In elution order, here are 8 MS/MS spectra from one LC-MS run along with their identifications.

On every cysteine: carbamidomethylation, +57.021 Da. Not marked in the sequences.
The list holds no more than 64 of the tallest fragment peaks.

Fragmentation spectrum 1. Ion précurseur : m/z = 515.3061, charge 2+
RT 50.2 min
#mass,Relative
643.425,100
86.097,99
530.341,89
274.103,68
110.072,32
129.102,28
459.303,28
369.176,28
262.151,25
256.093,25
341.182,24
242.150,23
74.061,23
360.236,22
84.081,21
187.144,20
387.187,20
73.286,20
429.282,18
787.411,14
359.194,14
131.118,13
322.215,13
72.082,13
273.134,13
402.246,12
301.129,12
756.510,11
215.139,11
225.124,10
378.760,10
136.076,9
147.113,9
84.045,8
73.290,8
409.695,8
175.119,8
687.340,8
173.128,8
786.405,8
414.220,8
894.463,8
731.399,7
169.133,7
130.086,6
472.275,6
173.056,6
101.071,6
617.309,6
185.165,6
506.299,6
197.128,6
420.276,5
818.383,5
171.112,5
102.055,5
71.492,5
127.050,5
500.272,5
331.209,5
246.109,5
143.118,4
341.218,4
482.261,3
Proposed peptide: GDTILAVGRK
Probability correct: 99%
What each peak is: 643.425 is y6 | 86.097 is immonium L/I | 530.341 is y5 | 274.103 is b3 | 129.102 is y1-H2O | 459.303 is y4 | 369.176 is b4-H2O | 256.093 is b3-H2O | 74.061 is immonium T | 360.236 is y3 | 84.081 is immonium K-NH3 | 187.144 is int(TI-CO) | 387.187 is b4 | 429.282 is y8 2+ | 359.194 is a4 | 322.215 is y6 2+ | 72.082 is immonium V | 756.510 is y7 | 215.139 is int(TI) | 378.760 is y7 2+ | 147.113 is y1 | 130.086 is y1-NH3 | 472.275 is a5 | 173.056 is b2 | 506.299 is prec-H2O 2+ | 197.128 is int(TI-H2O) | 420.276 is y8-H2O 2+ | 171.112 is int(AV) | 500.272 is b5 | 246.109 is a3 | 143.118 is int(AV-CO) | 341.218 is int(LAVG) | 482.261 is b5-H2O

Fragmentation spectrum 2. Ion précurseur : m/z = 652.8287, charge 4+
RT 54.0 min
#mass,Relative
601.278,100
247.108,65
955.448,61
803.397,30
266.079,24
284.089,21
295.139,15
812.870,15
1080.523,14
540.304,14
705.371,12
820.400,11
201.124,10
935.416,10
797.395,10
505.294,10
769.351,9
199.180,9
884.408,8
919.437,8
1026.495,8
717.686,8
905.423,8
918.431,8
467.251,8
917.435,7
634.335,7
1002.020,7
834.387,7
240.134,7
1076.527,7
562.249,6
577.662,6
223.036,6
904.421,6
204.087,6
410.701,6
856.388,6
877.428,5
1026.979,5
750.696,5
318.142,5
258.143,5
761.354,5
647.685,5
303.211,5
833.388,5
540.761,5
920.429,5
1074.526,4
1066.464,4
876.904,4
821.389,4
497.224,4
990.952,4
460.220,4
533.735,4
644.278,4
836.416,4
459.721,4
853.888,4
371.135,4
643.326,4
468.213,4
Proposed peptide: SLGTVVADLKSPTSTSAHGESHGANGK
Probability correct: 90%
What each peak is: 803.397 is y25 3+ | 812.870 is y17 2+ | 201.124 is b2 | 769.351 is y16 2+ | 1026.495 is y21 2+ | 717.686 is y22 3+ | 240.134 is b3-H2O | 856.388 is y9 | 750.696 is y23 3+ | 258.143 is b3 | 876.904 is y18 2+ | 821.389 is b26 3+ | 497.224 is y10 2+

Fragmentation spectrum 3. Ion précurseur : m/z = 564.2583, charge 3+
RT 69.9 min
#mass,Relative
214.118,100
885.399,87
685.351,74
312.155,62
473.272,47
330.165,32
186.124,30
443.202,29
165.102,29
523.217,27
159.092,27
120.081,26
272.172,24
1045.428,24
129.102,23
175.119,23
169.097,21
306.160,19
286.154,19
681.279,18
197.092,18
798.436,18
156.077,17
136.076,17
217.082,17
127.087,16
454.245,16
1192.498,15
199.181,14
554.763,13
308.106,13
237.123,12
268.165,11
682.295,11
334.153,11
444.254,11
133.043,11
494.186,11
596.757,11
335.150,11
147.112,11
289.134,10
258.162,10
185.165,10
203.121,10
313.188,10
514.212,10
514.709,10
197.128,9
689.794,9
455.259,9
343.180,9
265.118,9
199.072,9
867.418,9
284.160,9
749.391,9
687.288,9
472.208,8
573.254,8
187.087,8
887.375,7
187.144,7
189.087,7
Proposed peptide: VNVWFCPTNTHCR
Probability correct: 99%
What each peak is: 214.118 is b2 | 885.399 is y7 | 186.124 is a2 | 443.202 is y7 2+ | 523.217 is y8 2+ | 159.092 is immonium W | 120.081 is immonium F | 1045.428 is y8 | 175.119 is y1 | 306.160 is int(WF-CO) | 286.154 is int(VW) | 681.279 is y10-NH3 2+ | 197.092 is b2-NH3 | 1192.498 is y9 | 308.106 is int(FC) | 334.153 is int(WF) | 133.043 is immonium C(cam) | 494.186 is int(WFC) | 596.757 is y9 2+ | 335.150 is y2 | 313.188 is b3 | 514.212 is y8-H2O 2+ | 514.709 is y8-NH3 2+ | 689.794 is y10 2+ | 687.288 is y5 | 472.208 is y3 | 573.254 is y4

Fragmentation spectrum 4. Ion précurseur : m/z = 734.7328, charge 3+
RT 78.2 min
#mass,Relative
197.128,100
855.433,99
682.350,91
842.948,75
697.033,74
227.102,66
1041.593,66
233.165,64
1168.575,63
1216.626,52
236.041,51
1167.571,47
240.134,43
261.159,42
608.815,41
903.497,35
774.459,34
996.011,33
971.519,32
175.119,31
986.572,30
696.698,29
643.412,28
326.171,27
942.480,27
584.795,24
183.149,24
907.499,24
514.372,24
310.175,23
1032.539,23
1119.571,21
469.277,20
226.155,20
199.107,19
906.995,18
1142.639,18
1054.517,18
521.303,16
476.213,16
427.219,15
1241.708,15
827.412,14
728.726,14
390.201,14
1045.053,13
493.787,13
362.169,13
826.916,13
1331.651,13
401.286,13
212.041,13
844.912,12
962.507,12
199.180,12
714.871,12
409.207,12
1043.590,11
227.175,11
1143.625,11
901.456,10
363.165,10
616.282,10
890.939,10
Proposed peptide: IFEKPKKDPSEEMEILLR
Probability correct: 99%
What each peak is: 842.948 is y14 2+ | 697.033 is y17 3+ | 233.165 is a2 | 1216.626 is y10 | 261.159 is b2 | 608.815 is y10 2+ | 903.497 is y7 | 774.459 is y6 | 971.519 is y16 2+ | 175.119 is y1 | 986.572 is b8 | 643.412 is y5 | 907.499 is y15 2+ isotope | 514.372 is y4 | 1032.539 is y8 | 1119.571 is y9 | 469.277 is int(PKKD) | 906.995 is y15 2+ | 728.726 is prec-H2O 3+ | 390.201 is b3 | 1045.053 is y17 2+ | 493.787 is b8 2+ | 1331.651 is y11 | 401.286 is y3 | 844.912 is b14 2+ | 962.507 is y16-H2O 2+ | 714.871 is b12 2+ | 901.456 is b15 2+

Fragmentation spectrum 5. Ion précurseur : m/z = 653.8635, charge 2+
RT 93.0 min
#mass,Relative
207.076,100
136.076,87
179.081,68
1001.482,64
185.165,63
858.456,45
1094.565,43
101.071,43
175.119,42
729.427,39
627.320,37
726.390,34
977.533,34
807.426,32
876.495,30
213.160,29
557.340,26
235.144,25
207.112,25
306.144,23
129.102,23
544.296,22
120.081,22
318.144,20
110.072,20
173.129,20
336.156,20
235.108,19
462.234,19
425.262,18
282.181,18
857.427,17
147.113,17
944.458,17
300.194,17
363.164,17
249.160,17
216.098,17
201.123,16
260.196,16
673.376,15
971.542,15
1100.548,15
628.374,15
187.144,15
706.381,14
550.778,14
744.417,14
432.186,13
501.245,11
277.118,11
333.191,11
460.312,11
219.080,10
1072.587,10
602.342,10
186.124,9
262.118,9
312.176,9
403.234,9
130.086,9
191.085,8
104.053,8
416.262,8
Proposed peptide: VISMFTAPTAIR
Probability correct: 99%
What each peak is: 185.165 is a2 | 1094.565 is y10 | 175.119 is y1 | 729.427 is y7 | 876.495 is y8 | 213.160 is b2 | 557.340 is y5 | 120.081 is immonium F | 282.181 is b3-H2O | 300.194 is b3 | 628.374 is y6 | 104.053 is immonium M

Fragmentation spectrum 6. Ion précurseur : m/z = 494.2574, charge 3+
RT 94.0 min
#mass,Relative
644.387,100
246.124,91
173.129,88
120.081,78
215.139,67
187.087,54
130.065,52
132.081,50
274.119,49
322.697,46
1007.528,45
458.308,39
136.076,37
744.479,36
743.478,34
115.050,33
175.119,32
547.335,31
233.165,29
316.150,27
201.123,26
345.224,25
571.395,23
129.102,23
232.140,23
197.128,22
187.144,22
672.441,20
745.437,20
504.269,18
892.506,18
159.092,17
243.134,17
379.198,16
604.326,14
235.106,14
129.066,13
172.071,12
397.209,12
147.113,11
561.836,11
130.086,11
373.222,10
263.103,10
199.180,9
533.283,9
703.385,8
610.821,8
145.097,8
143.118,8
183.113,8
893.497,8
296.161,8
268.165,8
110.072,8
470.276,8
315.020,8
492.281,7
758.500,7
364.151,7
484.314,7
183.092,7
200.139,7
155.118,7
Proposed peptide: SWTVDFTPPFKR
Probability correct: 99%
What each peak is: 644.387 is y5 | 246.124 is a2 | 120.081 is immonium F | 274.119 is b2 | 322.697 is y5 2+ | 1007.528 is y8 | 175.119 is y1 | 547.335 is y4 | 316.150 is int(TVD) | 745.437 is y6 | 504.269 is y8 2+ | 892.506 is y7 | 159.092 is immonium W | 604.326 is y10 2+ | 373.222 is y6 2+ | 296.161 is int(TPP) | 470.276 is int(PPFK) | 364.151 is int(DFT)

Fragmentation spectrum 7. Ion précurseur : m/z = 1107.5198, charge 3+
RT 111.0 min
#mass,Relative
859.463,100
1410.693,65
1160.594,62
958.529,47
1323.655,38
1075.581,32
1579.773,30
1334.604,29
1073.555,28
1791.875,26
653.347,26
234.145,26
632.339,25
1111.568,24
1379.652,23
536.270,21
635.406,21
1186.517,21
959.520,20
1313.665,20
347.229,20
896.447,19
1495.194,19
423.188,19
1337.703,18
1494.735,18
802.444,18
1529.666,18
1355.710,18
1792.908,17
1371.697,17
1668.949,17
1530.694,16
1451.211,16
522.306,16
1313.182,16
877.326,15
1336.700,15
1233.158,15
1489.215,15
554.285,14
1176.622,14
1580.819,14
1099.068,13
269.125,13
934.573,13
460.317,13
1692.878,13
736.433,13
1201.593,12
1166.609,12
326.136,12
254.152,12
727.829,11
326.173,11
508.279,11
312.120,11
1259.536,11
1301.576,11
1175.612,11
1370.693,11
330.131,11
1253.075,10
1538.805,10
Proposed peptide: EVDPLVYNMSHEDPGNISYSDVGGLSEQIR
Probability correct: 90%
What each peak is: 859.463 is y8 | 1410.693 is y13 | 1160.594 is y11 | 958.529 is y9 | 1323.655 is y12 | 1334.604 is y24 2+ | 1073.555 is y10 | 1791.875 is y17 | 653.347 is b6 | 632.339 is y5 | 536.270 is b5-H2O | 896.447 is y17 2+ | 423.188 is b4-H2O | 802.444 is y7 | 1529.666 is b13 | 1489.215 is y27 2+ | 554.285 is b5 | 269.125 is int(PGN) | 326.136 is b3-H2O | 326.173 is int(DPL) | 1253.075 is y23 2+

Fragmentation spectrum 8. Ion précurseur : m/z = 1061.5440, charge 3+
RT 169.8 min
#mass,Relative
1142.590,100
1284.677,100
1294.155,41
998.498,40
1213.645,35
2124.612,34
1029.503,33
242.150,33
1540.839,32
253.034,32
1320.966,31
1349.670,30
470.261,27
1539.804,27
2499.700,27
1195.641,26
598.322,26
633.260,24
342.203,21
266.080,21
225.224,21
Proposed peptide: LDIQQGMLGDCWLLAAIAALTQHSALMNK
Probability correct: 90%
What each peak is: 1142.590 is y10 | 1284.677 is y12 | 1213.645 is y11 | 1029.503 is y9 | 242.150 is int(IQ) | 470.261 is b4 | 1539.804 is y15 | 1195.641 is y11-H2O | 598.322 is b5 | 342.203 is b3

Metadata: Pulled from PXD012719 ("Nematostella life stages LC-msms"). Species sampled: Nematostella vectensis. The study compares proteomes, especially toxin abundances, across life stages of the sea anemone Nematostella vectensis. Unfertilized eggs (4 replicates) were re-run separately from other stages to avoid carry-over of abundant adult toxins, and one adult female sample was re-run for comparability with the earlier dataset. The proteins had been digested by trypsin. Instrument and fragmentation method: Q Exactive, HCD.